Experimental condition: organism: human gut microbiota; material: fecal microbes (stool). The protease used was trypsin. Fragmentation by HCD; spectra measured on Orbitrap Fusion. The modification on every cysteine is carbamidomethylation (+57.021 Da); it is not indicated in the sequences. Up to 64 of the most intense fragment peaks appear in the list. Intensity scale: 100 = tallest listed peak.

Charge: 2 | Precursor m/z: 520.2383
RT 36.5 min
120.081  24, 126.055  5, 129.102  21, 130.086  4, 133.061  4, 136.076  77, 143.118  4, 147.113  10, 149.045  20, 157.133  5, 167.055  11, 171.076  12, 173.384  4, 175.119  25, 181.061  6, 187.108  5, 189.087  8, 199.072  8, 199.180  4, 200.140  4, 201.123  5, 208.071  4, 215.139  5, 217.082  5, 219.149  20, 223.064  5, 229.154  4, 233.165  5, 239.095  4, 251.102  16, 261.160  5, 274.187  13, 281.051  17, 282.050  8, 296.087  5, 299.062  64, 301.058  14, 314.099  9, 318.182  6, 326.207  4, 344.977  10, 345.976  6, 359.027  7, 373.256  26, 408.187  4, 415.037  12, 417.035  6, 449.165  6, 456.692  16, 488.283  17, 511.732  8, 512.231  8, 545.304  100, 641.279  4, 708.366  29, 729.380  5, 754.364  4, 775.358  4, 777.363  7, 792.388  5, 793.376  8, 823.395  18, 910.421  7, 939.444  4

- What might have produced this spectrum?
  ESDYGDVVR
ID confidence: firm
Other candidates: nothing close

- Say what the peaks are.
  Y immonium 136.076 | y1 175.119 | a2 189.087 | b2-H2O 199.072 | b2 217.082 | y2 274.187 | b3-H2O 314.099 | y3 373.256 | y4 488.283 | y5 545.304 | y6 708.366 | y7 823.395 | y8 910.421

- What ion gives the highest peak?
  That peak, m/z 545.304, is y5: the last 5 residues (GDVVR), charge 1+.

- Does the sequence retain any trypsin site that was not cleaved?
  The peptide contains none.